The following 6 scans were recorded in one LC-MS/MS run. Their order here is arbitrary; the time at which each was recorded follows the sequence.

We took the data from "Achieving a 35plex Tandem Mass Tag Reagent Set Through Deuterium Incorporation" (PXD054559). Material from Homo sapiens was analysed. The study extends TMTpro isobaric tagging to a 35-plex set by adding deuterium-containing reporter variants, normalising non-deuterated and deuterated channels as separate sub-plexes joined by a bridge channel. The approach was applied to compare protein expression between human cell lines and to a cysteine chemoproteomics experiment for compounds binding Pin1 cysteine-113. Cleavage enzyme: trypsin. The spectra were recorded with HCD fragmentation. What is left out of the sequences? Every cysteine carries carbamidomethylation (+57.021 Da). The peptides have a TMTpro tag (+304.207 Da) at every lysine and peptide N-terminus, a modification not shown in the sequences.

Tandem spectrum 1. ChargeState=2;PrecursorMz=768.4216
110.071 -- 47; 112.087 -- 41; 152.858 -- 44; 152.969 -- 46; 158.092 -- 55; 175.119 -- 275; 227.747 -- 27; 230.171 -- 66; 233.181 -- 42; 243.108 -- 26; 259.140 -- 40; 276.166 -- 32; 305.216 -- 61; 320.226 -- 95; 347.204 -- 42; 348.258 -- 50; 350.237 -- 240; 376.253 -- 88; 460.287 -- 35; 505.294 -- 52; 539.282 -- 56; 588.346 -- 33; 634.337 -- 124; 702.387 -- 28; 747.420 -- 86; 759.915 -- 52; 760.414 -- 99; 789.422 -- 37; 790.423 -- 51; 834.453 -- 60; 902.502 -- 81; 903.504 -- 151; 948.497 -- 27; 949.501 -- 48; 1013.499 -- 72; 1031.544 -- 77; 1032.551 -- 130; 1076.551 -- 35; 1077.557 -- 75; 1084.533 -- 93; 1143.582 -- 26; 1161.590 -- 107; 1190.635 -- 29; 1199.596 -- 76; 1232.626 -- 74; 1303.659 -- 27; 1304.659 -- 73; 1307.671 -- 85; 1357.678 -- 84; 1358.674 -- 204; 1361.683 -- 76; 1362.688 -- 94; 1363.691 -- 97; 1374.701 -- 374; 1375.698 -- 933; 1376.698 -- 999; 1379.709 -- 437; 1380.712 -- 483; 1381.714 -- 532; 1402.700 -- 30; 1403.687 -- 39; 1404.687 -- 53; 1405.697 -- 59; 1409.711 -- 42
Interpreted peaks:
mz,ion
175.119,y1+ +R
276.166,y2+ +T
347.204,y3+ +A
460.287,y4+ +L
588.346,y5+ +Q
702.387,y6+ +N
789.422,y7+ +S
902.502,y8+ +L
1031.544,y9+ +E
376.253,b1+ +A
505.294,b2+ +E
634.337,b3+ +E
747.420,b4+ +L
834.453,b5+ +S
948.497,b6+ +N
1076.551,b7+ +Q
158.092,y1-NH3+
259.140,y2-NH3+
348.258,a1+
759.915,prec-NH3++
112.087,Imm-R-NH3
305.216,tag ion
Proposed peptide: AEELSNQLATR (prob. 99%)
Retention time: 30.6 min

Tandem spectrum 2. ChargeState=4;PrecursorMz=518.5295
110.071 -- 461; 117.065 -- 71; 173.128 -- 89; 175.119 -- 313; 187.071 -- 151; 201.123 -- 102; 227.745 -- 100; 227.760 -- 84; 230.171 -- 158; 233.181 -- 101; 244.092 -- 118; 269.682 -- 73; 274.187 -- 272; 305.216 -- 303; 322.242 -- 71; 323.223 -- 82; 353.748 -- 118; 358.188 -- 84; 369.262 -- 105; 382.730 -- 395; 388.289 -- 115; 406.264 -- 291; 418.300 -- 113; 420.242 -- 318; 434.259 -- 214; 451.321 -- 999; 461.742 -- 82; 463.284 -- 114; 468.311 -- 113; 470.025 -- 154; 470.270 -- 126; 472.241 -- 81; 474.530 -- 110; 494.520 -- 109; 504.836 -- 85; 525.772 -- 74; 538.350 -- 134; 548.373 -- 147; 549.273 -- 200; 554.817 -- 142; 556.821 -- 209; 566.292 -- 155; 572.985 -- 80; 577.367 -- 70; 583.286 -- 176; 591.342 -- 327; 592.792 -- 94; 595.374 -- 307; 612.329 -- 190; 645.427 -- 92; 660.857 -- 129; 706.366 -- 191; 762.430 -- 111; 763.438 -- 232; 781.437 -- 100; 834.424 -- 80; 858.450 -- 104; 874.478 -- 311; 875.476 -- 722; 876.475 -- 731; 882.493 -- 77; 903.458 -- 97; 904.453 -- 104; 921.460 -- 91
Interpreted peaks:
mz,ion
451.321,y1+ +K
538.350,y2+ +S
269.682,y2++
595.374,y3+ +G
781.437,y5+ +GE
406.264,b1+ +T
463.284,b2+ +G
591.342,b4+ +GA
706.366,b5+ +D
834.424,b6+ +Q
921.460,b7+ +S
577.367,y3-H2O+
903.458,b7-H2O+
244.092,int. GAD
305.216,tag ion
904.453,b7-H2O+ isotope
Proposed peptide: TGGADQSLQQGEGSK (prob. 99%)
Retention time: 17.4 min

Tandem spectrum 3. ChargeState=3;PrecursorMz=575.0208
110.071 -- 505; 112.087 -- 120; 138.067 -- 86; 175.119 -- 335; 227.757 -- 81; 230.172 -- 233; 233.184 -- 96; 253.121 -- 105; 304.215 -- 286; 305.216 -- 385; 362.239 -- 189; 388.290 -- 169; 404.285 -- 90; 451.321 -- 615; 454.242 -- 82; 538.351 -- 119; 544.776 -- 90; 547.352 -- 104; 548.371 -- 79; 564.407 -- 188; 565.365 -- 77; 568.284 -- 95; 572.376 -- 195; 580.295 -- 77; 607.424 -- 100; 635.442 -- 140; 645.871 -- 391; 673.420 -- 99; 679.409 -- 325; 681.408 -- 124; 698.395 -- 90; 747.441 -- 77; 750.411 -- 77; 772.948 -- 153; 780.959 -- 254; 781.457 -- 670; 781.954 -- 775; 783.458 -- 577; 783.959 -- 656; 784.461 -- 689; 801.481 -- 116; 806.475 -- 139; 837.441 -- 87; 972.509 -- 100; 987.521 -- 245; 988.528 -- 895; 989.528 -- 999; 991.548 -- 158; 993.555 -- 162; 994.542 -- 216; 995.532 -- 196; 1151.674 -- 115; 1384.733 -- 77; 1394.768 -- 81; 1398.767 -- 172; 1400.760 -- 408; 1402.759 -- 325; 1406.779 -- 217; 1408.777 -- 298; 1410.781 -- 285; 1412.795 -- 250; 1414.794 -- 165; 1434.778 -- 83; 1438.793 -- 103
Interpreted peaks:
mz,ion
451.321,y1+ +K
607.424,y2+ +R
304.215,y2++
1151.674,y7+
681.408,y9++ +PL
362.239,b1+ +G
572.376,b3+ +PL
673.420,b4+ +T
801.481,b5+ +Q
806.475,y4-NH3+
784.461,b5-NH3+
112.087,Imm-R-NH3
305.216,tag ion
Proposed peptide: GPLTQVTDRK (prob. 90%)
Retention time: 31.7 min

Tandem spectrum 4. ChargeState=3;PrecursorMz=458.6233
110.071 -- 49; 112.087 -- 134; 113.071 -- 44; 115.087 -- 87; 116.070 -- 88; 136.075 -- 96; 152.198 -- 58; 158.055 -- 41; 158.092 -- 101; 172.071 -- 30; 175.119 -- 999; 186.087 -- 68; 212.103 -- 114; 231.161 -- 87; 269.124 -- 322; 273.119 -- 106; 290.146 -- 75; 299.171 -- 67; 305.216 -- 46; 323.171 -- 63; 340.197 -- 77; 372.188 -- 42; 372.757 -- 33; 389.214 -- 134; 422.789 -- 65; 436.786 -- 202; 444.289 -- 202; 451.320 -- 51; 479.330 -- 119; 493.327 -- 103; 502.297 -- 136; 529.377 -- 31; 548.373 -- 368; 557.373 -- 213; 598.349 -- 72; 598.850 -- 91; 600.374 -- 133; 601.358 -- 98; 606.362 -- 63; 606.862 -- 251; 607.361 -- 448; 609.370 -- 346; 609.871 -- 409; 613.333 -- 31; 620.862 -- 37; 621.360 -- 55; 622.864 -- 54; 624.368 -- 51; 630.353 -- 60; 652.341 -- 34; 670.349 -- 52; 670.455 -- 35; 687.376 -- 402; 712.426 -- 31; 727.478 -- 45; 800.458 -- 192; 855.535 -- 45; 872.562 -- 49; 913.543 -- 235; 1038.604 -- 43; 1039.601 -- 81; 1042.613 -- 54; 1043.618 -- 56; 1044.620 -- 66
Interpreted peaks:
mz,ion
175.119,y1+ +R
290.146,y2+ +D
389.214,y3+ +V
502.297,y4+ +I
630.353,y5+ +Q
687.376,y6+ +G
800.458,y7+ +L
913.543,y8+ +L
231.161,b1++ +R
372.757,b4++ +LLG
872.562,b5+ +Q
436.786,b5++
493.327,b6++ +I
600.374,b8++ +VD
158.092,y1-NH3+
273.119,y2-NH3+
372.188,y3-NH3+
613.333,y5-NH3+
670.349,y6-NH3+
557.373,b2-NH3+
670.455,b3-NH3+
727.478,b4-NH3+
855.535,b5-NH3+
186.087,int. GQ
299.171,int. LGQ
112.087,Imm-R-NH3
305.216,tag ion
Proposed peptide: RLLGQIVDR (prob. 99%)
Retention time: 38.7 min

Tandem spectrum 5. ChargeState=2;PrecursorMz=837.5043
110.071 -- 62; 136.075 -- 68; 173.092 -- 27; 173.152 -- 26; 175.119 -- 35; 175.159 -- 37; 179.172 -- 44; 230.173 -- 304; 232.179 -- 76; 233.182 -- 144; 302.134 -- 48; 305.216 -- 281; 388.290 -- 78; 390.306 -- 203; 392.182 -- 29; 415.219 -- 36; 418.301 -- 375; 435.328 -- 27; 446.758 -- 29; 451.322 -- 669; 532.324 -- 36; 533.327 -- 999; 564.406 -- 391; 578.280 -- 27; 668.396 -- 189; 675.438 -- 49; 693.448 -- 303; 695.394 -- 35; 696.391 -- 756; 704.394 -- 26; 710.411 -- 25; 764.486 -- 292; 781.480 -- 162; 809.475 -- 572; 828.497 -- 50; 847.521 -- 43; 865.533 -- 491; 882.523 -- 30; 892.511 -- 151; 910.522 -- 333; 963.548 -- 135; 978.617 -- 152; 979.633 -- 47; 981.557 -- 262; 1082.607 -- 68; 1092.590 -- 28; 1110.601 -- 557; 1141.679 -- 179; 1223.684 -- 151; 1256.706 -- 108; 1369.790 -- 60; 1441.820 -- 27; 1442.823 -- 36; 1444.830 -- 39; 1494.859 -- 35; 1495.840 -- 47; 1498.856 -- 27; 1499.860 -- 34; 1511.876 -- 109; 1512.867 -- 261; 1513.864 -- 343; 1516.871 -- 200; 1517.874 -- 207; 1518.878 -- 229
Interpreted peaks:
mz,ion
451.322,y1+ +K
564.406,y2+ +I
693.448,y3+ +E
764.486,y4+ +A
865.533,y5+ +T
978.617,y6+ +I
1141.679,y7+ +Y
1256.706,y8+ +D
418.301,b1+ +L
533.327,b2+ +D
696.391,b3+ +Y
809.475,b4+ +I
910.522,b5+ +T
981.557,b6+ +A
1110.601,b7+ +E
1223.684,b8+ +I
675.438,y3-H2O+
847.521,y5-H2O+
892.511,b5-H2O+
963.548,b6-H2O+
1092.590,b7-H2O+
390.306,a1+
668.396,a3+
781.480,a4+
882.523,a5+
1082.607,a7+
828.497,prec-H2O++
173.092,int. TA
302.134,int. TAE
392.182,int. DYI
415.219,int. ITAE
136.075,Imm-Y
305.216,tag ion
Proposed peptide: LDYITAEIK (prob. 99%)
Retention time: 75.6 min

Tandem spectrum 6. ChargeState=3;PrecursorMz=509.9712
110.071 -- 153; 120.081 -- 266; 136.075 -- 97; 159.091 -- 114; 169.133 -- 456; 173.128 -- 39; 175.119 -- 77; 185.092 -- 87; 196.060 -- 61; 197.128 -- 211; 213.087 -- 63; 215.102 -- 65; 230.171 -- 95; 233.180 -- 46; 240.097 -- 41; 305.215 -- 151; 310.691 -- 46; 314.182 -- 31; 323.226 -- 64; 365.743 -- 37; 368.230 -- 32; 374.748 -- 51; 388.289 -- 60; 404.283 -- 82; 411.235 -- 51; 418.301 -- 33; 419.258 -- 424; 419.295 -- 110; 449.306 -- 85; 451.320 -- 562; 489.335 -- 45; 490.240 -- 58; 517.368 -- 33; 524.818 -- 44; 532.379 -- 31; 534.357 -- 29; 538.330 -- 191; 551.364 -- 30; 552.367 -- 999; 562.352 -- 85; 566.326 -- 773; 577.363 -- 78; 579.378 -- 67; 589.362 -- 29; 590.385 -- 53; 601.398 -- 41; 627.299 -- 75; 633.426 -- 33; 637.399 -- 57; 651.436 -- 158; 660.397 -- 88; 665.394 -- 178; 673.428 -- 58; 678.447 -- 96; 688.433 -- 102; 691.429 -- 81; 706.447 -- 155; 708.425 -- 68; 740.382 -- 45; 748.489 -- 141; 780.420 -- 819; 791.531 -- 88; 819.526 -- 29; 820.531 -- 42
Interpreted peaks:
mz,ion
451.320,y1+ +K
552.367,y2+ +T
651.436,y3+ +V
748.489,y4+ +P
374.748,y4++
419.258,b1+ +N
566.326,b2+ +F
665.394,b3+ +V
780.420,b4+ +D
534.357,y2-H2O+
633.426,y3-H2O+
365.743,y4-H2O++
538.330,a2+
637.399,a3+
169.133,int. PV-CO
185.092,int. DP-CO
197.128,int. PV
213.087,int. DP
215.102,int. VD
120.081,Imm-F
305.215,tag ion
Proposed peptide: NFVDPVTK (prob. 99%)
Retention time: 47.5 min